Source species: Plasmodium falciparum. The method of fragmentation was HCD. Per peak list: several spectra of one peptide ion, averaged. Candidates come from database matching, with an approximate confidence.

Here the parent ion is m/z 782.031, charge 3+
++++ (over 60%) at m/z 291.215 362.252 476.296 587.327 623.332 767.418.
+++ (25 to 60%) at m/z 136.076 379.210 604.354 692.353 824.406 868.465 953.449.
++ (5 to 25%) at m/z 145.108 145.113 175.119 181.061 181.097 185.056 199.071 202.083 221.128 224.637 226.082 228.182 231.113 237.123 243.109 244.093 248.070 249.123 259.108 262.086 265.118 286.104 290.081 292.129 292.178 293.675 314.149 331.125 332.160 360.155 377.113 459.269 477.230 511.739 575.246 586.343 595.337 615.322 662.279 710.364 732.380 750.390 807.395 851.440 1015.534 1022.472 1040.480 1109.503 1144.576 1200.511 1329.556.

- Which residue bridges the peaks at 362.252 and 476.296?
  It works out to 114.044, which fits asparagine (N) (residue mass 114.043).

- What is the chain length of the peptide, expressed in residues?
  Its length is 17 residues.

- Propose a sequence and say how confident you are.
  [+144.1021]-FSPFSNESC[+57.0215]EFTYQNAK[+144.1021]
Confidence: 99%

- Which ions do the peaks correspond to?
  476.296 y_3, 291.215 y_1, 362.252 y_2, 587.327 y_4-NH3, 623.332 b_4, 767.418 y_5, 868.465 y_6, 604.354 y_4, 136.076 immonium Y, 824.406 b_6, 692.353 b_5-H2O, 953.449 b_7, 379.210 b_2, 595.337 a_4, 1015.534 y_7, 710.364 b_5, 145.108 tag ion, 586.343 y_4-H2O, 459.269 y_3-NH3, 290.081 int C[+57.0215]E, 237.123 int TY-CO, 1329.556 b_10, 1040.480 b_8, 292.178 b_1, 249.123 int FT, 1022.472 b_8-H2O, 292.129 int YQ, 226.082 int NE-H2O, 851.440 y_6-NH3, 244.093 int NE, 231.113 int FT-H2O, 248.070 int SC[+57.0215], 575.246 int PFSNE, 1144.576 y_8, 202.083 int SN, 331.125 int SNE, 377.113 int ESC[+57.0215], 662.279 int PFSNES, 221.128 int FT-CO, 262.086 int C[+57.0215]E-CO, 265.118 int TY, 750.390 y_5-NH3, 243.109 int QN, 1200.511 b_9, 314.149 int QNA, 332.160 int SPF

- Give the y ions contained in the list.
  y1, y2, y3, y4, y5, y6, y7 and y8.

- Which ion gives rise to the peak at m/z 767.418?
  The signal at m/z 767.418 is annotated y_5: the last 5 residues (YQNAK), charge 1+.